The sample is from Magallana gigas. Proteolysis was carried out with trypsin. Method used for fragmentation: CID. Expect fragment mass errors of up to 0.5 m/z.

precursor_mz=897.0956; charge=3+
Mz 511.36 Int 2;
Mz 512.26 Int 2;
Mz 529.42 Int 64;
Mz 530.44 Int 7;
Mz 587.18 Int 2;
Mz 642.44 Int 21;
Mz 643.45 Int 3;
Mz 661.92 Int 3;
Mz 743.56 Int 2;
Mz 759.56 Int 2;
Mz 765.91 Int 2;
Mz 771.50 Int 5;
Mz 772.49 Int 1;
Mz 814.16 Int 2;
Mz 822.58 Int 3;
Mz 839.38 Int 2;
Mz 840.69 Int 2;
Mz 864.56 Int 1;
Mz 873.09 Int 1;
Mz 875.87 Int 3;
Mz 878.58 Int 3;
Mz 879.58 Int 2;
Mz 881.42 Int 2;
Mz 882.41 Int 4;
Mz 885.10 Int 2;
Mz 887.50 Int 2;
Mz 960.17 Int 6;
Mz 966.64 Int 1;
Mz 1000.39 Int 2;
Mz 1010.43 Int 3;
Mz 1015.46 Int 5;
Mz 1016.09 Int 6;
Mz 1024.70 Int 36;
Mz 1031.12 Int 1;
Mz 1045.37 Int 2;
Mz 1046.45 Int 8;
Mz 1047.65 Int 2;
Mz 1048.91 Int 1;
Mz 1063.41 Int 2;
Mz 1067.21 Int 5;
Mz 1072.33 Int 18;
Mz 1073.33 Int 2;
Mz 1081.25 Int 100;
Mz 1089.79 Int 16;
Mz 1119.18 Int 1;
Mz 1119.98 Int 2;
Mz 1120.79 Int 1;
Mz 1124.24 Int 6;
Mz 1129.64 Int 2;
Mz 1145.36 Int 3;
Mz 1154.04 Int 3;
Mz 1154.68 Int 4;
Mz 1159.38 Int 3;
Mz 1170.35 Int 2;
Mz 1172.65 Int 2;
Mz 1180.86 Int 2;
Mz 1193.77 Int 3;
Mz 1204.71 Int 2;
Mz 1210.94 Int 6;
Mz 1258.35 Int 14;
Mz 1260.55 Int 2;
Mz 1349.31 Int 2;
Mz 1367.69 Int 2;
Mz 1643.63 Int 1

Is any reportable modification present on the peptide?
Yes. To report: oxidation on M15.

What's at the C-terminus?
R, arginine.

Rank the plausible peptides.
ESLLGEENKGFYYLM[Oxidation]QELPQER
Estimated probability: 0.99
Alternative assignments: nothing close

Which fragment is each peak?
511.36 -> y4-H2O; 529.42 -> y4; 530.44 -> y4+i; 642.44 -> y5; 643.45 -> y5+i; 661.92 -> y10²⁺; 771.50 -> y6; 772.49 -> y6+i; 822.58 -> b14²⁺; 882.41 -> y7-NH3; 960.17 -> b16²⁺; 1024.70 -> b17²⁺; 1046.45 -> y8; 1072.33 -> b18-H2O²⁺; 1081.25 -> b18²⁺; 1124.24 -> y18²⁺; 1180.86 -> y19²⁺; 1193.77 -> b20²⁺; 1204.71 -> b11; 1258.35 -> b21²⁺

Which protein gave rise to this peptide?
Long-chain specific acyl-CoA dehydrogenase, mitochondrial (CGI_10028471, K1RDF6), residues 305 to 326; it is shared, with other genes numbering 2.

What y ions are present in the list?
y4, y5, y6, y8, y10, y18 and y19.

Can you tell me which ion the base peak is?
It is b18²⁺ at m/z 1081.25: the first 18 residues (ESLLGEENKGFYYLMQEL), charge 2+.